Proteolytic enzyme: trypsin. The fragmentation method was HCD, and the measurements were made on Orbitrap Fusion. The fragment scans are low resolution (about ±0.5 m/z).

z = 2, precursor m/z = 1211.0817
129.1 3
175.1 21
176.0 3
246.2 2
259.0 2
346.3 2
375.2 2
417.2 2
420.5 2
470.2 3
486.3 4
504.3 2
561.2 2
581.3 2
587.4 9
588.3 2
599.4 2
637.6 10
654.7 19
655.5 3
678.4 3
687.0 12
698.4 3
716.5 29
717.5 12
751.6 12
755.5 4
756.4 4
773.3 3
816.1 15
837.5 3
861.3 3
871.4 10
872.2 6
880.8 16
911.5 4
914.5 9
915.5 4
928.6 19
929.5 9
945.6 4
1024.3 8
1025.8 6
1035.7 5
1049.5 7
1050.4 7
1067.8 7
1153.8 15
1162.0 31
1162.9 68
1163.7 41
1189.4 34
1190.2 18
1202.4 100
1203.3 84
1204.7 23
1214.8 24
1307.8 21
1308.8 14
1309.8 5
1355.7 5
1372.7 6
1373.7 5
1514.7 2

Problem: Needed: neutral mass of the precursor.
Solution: By the relation M = (m/z − 1.00728) × 2, M is 2420.149 Da.

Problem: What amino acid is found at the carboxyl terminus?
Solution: R = arginine.

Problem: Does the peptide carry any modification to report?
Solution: None.

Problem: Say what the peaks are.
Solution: 587.4 y4; 716.5 y5 +E; 928.6 y7 +PD; 637.6 y10²⁺ +PFT; 1372.7 y11 +V; 687.0 y11²⁺; 751.6 y12²⁺ +E; 816.1 y13²⁺ +E; 880.8 y14²⁺ +E; 1024.3 y17²⁺ +GTE; 1067.8 y18²⁺ +S; 375.2 b4; 1049.5 b10; 698.4 y5-H2O; 911.5 y7-NH3; 1355.7 y11-NH3; 871.4 y14-H2O²⁺; 773.3 b8-H2O; 175.1 b2 or y1; 1202.4 precursor-H2O²⁺; 588.3 y4 13C; 717.5 y5 13C; 929.5 y7 13C; 1373.7 y11 13C

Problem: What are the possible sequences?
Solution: SSISGTEEEEVPFTPDEQKRR [99%]

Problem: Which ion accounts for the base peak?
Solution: Identity of m/z 1202.4: precursor-H2O²⁺ - the whole peptide after loss of water.